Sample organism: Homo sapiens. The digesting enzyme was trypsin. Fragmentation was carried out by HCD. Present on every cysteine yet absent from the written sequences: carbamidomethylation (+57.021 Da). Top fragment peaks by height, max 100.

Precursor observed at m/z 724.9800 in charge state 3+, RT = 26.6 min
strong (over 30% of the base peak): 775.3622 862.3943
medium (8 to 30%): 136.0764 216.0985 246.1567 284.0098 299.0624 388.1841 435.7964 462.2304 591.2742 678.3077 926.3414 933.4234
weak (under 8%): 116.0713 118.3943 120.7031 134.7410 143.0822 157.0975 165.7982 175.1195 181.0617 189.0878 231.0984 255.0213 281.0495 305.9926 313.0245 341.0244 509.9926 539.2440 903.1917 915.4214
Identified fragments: 175.1195: y1; 246.1567: y2; 462.2304: y4; 591.2742: y5; 678.3077: y6; 775.3622: y7; 388.1841: y7²⁺; 862.3943: y8; 933.4234: y9; 189.0878: b2; 926.3414: b8; 915.4214: y9-H2O; 216.0985: internal SQ; 231.0984: internal TE; 136.0764: imm Y
Proposed sequence: STYNDTEDVSQASPSESEAR [0.99]
Molecular formula: C86H133N25O41; Monoisotopic mass: 2171.9091 Da; Error: +4.2 ppm; Protein: Leukocyte-associated immunoglobulin-like receptor 1 (LAIR1, Q6GTX8); Protein positions: 66-85